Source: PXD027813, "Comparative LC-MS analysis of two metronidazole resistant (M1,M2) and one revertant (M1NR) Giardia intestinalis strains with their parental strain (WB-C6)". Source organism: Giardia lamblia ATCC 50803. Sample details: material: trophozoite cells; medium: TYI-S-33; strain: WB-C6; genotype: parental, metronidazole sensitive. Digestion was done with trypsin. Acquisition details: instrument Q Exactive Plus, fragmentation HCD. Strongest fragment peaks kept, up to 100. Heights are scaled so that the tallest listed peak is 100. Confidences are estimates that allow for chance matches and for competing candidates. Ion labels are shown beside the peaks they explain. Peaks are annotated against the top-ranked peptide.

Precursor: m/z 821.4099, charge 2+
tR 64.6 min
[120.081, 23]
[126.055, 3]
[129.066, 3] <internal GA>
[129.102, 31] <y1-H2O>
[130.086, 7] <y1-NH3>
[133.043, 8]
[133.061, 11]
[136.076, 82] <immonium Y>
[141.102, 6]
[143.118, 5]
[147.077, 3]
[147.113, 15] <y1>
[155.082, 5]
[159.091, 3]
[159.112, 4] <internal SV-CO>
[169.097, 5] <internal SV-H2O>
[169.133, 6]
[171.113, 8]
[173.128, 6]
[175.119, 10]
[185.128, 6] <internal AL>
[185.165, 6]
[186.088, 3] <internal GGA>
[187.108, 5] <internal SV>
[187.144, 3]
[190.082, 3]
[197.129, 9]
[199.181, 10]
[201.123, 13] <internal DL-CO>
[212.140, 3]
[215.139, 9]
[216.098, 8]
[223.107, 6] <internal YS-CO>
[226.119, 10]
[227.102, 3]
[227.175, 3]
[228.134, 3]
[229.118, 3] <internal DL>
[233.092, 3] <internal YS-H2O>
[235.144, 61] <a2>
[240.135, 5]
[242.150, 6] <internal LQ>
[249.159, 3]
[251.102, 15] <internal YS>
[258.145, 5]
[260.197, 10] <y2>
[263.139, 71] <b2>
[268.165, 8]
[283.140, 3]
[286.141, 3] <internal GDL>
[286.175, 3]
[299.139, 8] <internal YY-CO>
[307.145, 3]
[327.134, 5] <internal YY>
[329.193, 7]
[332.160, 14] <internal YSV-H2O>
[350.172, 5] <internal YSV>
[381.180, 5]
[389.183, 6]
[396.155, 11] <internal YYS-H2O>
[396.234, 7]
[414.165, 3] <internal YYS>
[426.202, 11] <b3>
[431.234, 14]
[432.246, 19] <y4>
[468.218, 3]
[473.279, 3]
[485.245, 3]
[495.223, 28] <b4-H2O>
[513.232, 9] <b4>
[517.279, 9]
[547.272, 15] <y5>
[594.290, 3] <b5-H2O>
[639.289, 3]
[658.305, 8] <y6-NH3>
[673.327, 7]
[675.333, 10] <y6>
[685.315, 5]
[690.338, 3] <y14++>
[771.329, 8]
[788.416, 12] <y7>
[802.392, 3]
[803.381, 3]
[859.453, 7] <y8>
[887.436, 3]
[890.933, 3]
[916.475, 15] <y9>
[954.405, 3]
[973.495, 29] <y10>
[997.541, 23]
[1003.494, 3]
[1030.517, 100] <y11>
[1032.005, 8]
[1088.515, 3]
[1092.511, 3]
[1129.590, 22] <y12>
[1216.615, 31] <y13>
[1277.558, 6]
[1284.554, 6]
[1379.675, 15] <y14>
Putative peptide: VYYSVGGGALQDGDLK
Assignment confidence: 99%
Other contenders: none close
Calculated monoisotopic mass: 1640.8046 Da; Protein: L-serine dehydratase (GL50803_0015090, A8B2X2); Location: 140-155; Organism: Giardia intestinalis; Order taken from the database: V1-Y2, G13-D14